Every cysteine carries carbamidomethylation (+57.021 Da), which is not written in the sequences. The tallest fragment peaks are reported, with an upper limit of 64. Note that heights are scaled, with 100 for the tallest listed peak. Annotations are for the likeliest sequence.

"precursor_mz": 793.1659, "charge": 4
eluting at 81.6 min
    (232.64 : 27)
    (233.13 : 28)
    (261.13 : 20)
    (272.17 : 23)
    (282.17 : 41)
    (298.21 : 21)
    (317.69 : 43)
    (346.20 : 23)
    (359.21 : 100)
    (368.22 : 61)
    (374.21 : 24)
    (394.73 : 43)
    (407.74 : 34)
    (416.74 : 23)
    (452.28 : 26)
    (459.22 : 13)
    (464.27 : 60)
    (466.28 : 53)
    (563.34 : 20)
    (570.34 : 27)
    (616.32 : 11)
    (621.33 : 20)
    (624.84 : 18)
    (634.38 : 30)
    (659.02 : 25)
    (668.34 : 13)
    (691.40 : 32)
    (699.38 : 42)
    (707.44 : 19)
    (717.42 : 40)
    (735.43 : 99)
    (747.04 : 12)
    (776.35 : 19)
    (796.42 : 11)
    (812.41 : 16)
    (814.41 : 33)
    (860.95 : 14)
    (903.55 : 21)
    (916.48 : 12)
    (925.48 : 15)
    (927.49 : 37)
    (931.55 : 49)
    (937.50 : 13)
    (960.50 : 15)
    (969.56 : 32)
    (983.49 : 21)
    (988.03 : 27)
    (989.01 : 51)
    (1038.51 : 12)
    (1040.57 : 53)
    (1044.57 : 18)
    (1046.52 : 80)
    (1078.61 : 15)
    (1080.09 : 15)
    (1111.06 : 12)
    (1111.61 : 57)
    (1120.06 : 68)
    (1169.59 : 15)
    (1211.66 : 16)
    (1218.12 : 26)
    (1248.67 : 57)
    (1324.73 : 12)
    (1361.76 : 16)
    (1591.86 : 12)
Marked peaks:
| m/z | ion |
|---|---|
| 272.17 | y2 +PR |
| 570.34 | y5 +GQL |
| 699.38 | y6 +E |
| 814.41 | y7 +D |
| 927.49 | y8 +L |
| 1040.57 | y9 +L |
| 1111.61 | y10 +A |
| 1248.67 | y11 +H |
| 624.84 | y11++ |
| 1361.76 | y12 +I |
| 796.42 | y14++ +TE |
| 860.95 | y15++ +E |
| 960.50 | y17++ +AQ |
| 989.01 | y18++ +G |
| 1046.52 | y19++ +D |
| 1120.06 | y20++ +F |
| 747.04 | y20+++ |
| 1169.59 | y21++ +V |
| 1218.12 | y22++ +P |
| 812.41 | y22+++ |
| 464.27 | b4 |
| 232.64 | b4++ |
| 563.34 | b5 +V |
| 282.17 | b5++ |
| 634.38 | b6 +A |
| 317.69 | b6++ |
| 735.43 | b7 +T |
| 368.22 | b7++ |
| 416.74 | b8++ +P |
| 931.55 | b9 +V |
| 466.28 | b9++ |
| 1078.61 | b10 +F |
| 1111.06 | y20-H2O++ |
| 717.42 | b7-H2O |
| 359.21 | b7-H2O++ |
| 407.74 | b8-H2O++ |
| 707.44 | a7 |
| 903.55 | a9 |
| 298.21 | internal ALL |
| 459.22 | internal PVFD |
Proposed peptides:
#1 RGIHVATPVFDGAQETEIHALLDEGQLPR 0.99
Modifications: none
Formula: C139H221N41O44
Theoretical neutral mass: 3168.6316 Da
Explained intensity: 75%
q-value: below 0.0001
Measured neutral mass: 3168.634 Da

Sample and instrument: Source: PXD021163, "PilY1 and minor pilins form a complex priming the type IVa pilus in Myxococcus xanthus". organism=Myxococcus xanthus DK 1622. The protease used was trypsin. Measurements were performed with Q Exactive as the instrument.